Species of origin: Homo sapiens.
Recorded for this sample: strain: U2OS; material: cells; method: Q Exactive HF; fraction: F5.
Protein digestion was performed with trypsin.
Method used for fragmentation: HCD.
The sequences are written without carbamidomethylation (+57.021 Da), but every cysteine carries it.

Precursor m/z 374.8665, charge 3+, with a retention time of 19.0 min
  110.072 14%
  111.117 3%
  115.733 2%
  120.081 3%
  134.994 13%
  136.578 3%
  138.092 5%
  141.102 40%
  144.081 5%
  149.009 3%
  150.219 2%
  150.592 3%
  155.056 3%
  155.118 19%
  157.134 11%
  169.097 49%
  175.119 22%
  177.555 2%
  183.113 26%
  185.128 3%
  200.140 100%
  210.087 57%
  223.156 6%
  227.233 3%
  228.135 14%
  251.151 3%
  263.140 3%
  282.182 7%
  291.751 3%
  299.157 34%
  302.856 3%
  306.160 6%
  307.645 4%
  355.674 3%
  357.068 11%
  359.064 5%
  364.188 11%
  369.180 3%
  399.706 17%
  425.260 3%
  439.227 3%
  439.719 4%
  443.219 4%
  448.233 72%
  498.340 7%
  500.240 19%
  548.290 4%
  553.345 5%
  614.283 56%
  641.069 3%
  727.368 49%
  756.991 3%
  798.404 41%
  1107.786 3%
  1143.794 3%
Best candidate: NLPALNGHMR
Chance of being right: 99%
Not ruled out: -
Theoretical neutral mass: 1121.5764 Da; Matched intensity: 72%; Protein: Transcriptional-regulating factor 1 (TRERF1, Q96PN7); Order not shown by the fragments: N1-L2
Peak annotations: 175.119 -> y1; 306.160 -> y2; 443.219 -> y3; 500.240 -> y4; 614.283 -> y5; 307.645 -> y5(2+); 727.368 -> y6; 364.188 -> y6(2+); 798.404 -> y7; 399.706 -> y7(2+); 448.233 -> y8(2+); 299.157 -> y8(3+); 228.135 -> b2; 355.674 -> y6-NH3(2+); 439.719 -> y8-NH3(2+); 200.140 -> a2; 141.102 -> internal-PA-CO; 157.134 -> internal-AL-CO; 169.097 -> internal-PA; 185.128 -> internal-AL; 282.182 -> internal-LPA; 110.072 -> imm H